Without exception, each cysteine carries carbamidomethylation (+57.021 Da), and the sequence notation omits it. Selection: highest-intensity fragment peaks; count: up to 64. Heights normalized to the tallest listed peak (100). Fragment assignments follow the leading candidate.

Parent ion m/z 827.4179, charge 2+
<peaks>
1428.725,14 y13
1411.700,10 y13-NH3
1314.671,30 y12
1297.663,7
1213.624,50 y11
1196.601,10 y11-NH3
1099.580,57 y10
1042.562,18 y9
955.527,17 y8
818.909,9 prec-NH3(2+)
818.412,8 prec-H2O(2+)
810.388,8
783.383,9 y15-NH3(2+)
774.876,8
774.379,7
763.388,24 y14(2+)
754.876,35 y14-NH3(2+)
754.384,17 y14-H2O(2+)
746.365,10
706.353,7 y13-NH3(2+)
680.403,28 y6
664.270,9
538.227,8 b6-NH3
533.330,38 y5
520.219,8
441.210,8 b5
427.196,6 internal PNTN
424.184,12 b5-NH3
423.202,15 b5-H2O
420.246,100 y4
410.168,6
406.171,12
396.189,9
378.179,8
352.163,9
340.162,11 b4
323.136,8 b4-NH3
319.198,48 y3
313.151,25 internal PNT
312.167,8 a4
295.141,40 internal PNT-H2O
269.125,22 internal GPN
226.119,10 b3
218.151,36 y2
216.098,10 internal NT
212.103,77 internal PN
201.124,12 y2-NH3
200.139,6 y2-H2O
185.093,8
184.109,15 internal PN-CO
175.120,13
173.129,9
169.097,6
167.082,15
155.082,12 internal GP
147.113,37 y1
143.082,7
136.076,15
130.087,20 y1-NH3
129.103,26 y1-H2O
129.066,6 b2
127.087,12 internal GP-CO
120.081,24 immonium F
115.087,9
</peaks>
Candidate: AGPNTNGSQFFITTAK
ID confidence: 99%
Could also be: none found
Mass error: +3.3 ppm
Source protein: Peptidyl-prolyl cis-trans isomerase (L7WSJ0)
Measured neutral mass: 1652.821 Da
Termini: one end was not made by the enzyme
Order not shown by the fragments: A1-G2, Q9-F10

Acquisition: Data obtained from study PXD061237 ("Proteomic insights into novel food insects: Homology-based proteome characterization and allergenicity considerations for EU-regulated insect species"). Six edible insect species were profiled by nanoflow LC-MS/MS to build homology-based protein databases and detect allergens. The design compares species rather than treatments. Proteins were subjected to digestion with trypsin. Mass spectrometer used: Q Exactive HF.